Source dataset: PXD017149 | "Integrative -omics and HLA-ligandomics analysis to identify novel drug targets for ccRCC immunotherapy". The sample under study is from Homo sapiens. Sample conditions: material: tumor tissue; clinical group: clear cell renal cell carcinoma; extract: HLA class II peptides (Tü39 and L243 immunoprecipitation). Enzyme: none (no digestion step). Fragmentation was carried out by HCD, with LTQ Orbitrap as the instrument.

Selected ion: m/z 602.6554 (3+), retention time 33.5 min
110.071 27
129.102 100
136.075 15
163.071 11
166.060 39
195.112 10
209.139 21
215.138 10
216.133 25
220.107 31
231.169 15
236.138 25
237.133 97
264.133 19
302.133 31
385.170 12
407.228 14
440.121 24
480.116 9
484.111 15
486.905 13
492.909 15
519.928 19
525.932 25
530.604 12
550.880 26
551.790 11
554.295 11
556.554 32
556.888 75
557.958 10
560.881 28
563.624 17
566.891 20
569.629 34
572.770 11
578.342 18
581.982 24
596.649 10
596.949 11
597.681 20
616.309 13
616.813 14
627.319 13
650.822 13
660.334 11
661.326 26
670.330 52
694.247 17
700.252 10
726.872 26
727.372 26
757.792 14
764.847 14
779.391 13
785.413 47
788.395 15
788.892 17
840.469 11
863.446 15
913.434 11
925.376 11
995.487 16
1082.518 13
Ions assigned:
231.169 → y2
785.413 → y16²⁺
569.629 → y17³⁺
237.133 → b2
863.446 → b9
551.790 → b12²⁺
616.309 → b13²⁺
788.395 → b16²⁺
650.822 → b14-H2O²⁺
779.391 → b16-H2O²⁺
209.139 → a2
596.649 → precursor-H2O³⁺
110.071 → imm H
616.813 → b13²⁺+i
788.892 → b16²⁺+i
Ranked matches:
1) VHSAPRSGAPAAESKEIV (confidence 0.90)
Modified residues: none; Mass error: +0.7 ppm; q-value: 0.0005; Protein match: 14 kDa phosphohistidine phosphatase (PHPT1, Q9NRX4); Protein positions: 27-44; Species: Homo sapiens; Order not fixed by the main ion series: S3-A9, P10-A12, S14-E16, I17-V18